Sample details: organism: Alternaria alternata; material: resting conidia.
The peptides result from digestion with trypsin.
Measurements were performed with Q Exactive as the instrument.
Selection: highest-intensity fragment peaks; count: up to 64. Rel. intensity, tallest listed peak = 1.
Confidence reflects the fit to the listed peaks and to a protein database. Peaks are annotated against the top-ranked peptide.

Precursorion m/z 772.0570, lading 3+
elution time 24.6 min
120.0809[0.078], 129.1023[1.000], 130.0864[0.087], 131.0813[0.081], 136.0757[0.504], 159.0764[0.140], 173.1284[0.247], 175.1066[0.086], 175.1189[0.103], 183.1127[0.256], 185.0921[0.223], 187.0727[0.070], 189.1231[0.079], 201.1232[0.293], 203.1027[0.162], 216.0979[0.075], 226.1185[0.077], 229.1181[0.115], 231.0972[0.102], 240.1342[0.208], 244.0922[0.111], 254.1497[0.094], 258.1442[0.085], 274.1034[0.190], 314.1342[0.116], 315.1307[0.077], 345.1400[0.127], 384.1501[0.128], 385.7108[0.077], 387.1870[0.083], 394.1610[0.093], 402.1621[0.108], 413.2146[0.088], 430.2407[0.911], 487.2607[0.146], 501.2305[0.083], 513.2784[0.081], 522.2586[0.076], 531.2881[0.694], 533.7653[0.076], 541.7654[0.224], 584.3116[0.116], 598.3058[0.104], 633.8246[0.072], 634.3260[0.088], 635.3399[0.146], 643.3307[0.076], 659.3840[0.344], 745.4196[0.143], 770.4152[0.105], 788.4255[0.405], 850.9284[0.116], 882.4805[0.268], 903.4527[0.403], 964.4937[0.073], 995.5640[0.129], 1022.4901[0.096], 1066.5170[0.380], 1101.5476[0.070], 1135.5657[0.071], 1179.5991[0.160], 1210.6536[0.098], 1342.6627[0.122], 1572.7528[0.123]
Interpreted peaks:
175.1189: y1 +R
430.2407: y4 +PTG
531.2881: y5 +T
659.3840: y6 +K
788.4255: y7 +E
903.4527: y8 +D
1066.5170: y9 +Y
533.7653: y9²⁺
1179.5991: y10 +L
1342.6627: y11 +Y
1572.7528: y13 +TE
850.9284: y14²⁺ +K
964.4937: y17²⁺ +AGV
201.1232: b2 +IS
387.1870: b4 +AD
1135.5657: b11
413.2146: y4-NH3
513.2784: y5-H2O
770.4152: y7-H2O
385.7108: y7-H2O²⁺
183.1127: b2-H2O
254.1497: b3-H2O
173.1284: a2
131.0813: internal-SA-CO
159.0764: internal-SA
187.0727: internal-AD
203.1027: internal-TE-CO
231.0972: internal-TE
240.1342: internal-EK-H2O
244.0922: internal-DAG
258.1442: internal-EK
274.1034: internal-SAD
315.1307: internal-ADAG
345.1400: internal-SADA
394.1610: internal-TEY
522.2586: internal-KTEY
136.0757: imm. Y
Sequences that fit:
* ISADAGVKTEYLYDEKTPTGR (99%)
Modifications: none | Chemical formula: C101H160N26O36 | Precursor mass error: +0.1 ppm | Share of listed intensity explained: 65% | Bonds covered: 13 of 20 | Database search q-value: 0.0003 | Neutral mass: 2313.149 Da